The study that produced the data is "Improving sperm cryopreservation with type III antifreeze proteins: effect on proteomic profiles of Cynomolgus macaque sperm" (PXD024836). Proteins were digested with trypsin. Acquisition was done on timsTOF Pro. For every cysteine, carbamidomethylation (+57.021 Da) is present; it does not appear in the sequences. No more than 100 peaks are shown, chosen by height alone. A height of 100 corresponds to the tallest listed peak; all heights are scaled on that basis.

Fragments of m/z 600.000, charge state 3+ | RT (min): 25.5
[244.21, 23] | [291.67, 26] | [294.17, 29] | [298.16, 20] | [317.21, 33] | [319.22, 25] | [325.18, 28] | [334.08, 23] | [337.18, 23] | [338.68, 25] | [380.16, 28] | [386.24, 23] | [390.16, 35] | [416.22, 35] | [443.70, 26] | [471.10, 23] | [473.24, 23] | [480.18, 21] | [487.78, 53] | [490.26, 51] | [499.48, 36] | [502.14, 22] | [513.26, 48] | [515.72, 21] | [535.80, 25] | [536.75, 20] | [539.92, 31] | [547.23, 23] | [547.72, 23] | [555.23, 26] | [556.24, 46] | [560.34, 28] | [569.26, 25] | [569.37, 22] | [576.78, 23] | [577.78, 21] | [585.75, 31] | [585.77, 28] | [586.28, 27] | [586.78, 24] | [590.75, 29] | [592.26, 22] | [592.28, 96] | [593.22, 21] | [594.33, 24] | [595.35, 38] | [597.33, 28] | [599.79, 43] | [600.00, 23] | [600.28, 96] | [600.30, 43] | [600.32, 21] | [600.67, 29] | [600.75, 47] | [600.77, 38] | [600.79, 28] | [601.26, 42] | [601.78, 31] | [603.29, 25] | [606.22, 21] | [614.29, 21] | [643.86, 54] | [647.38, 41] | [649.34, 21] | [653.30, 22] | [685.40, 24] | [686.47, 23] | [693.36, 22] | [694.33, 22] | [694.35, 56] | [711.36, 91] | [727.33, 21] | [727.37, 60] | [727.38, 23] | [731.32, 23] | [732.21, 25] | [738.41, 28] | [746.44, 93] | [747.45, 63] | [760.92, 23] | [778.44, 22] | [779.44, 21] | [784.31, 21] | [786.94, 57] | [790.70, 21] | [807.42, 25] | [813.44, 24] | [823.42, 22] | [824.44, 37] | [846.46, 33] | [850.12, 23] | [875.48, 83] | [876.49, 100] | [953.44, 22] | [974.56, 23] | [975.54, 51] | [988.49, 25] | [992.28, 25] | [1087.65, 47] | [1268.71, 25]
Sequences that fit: {"PQVSTPTLVEVSRSLGK": "99%"}
PTMs: none
Calculated mass: 1796.9996 Da
Cleavages seen: 10 of 16
Peptide ends: one end was not made by the enzyme
Fragment matches: 317.21 y_3; 560.34 y_5; 647.38 y_6; 746.44 y_7; 875.48 y_8; 974.56 y_9; 487.78 y_9++; 1087.65 y_10; 786.94 y_15++; 325.18 b_3; 513.26 b_5; 711.36 b_7; 824.44 b_8; 386.24 y_4-H2O; 535.80 y_10-NH3++; 1268.71 y_12-NH3; 778.44 y_15-NH3++; 693.36 b_7-H2O; 694.35 b_7-NH3; 807.42 b_8-NH3; 594.33 precursor-NH3+++; 600.00 precursor+++; 747.45 y_7 isotope